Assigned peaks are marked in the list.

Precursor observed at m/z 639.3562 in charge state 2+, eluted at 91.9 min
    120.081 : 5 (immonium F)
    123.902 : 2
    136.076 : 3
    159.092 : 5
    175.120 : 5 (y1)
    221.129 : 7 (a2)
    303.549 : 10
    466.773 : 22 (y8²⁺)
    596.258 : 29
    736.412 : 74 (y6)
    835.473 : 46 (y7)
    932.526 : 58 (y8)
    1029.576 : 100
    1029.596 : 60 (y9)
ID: FTPPVMLGFLR [very strong, 99%]
Molecular formula: C62H96N14O13S
Calculated mass: 1276.7002 Da
Precursor mass error: -1.8 ppm
Intensity explained: 65%
Bond coverage: 5 of 10
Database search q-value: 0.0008
Source protein: SAC domain-containing protein (CHLRE_09g388750v5, A0A2K3DDN4)
Protein positions: 192-202
Organism: Chlamydomonas reinhardtii
Precursor neutral mass: 1276.698 Da

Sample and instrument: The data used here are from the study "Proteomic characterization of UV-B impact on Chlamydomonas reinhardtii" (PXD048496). Origin (species): Chlamydomonas reinhardtii. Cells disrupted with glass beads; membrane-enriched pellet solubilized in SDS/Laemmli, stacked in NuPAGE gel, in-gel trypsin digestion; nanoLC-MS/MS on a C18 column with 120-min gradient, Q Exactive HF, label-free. The sample: material: cells, membrane-enriched pellet; treatment: UV-B; time: 16 h; medium: High Salt Medium. Digestion: trypsin. MS instrument: Q Exactive HF.